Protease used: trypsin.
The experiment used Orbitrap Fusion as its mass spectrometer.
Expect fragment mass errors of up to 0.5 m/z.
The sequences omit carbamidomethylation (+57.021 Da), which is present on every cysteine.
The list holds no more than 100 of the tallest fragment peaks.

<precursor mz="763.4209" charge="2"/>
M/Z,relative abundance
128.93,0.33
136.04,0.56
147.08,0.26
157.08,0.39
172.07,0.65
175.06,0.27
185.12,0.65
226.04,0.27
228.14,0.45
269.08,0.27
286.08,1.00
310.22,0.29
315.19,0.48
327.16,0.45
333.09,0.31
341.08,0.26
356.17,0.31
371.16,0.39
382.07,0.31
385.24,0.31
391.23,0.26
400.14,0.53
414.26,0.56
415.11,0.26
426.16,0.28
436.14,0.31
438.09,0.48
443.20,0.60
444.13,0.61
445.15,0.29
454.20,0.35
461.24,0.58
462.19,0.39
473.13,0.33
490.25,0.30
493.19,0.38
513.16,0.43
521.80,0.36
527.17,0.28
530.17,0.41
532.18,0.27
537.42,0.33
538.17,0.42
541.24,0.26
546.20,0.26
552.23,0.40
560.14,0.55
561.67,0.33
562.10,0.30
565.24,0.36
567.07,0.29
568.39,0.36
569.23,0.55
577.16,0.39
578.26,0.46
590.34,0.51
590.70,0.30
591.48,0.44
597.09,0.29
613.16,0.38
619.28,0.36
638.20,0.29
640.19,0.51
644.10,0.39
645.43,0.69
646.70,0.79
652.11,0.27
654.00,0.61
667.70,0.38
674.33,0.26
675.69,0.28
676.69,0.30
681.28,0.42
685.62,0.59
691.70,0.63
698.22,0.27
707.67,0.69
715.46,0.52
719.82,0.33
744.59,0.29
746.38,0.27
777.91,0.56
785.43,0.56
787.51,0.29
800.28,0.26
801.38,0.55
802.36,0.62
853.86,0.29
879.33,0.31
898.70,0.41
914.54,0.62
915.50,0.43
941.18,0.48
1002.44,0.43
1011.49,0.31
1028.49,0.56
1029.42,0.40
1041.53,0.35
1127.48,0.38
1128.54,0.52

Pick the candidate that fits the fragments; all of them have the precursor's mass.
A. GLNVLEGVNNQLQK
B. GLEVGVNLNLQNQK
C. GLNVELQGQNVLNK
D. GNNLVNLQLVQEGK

The answer is D, GNNLVNLQLVQEGK. Matched b and y fragment ions: 3 for A, 3 for B, 4 for C and 11 for D.

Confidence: secure
Marked peaks: 147.08 [y1], 172.07 [b2], 269.08 [b3-NH3], 286.08 [b3], 333.09 [y3], 461.24 [y4], 560.14 [y5], 801.38 [y7], 914.54 [y8], 915.50 [y8 13C], 1028.49 [y9], 1029.42 [y9 13C], 1127.48 [y10]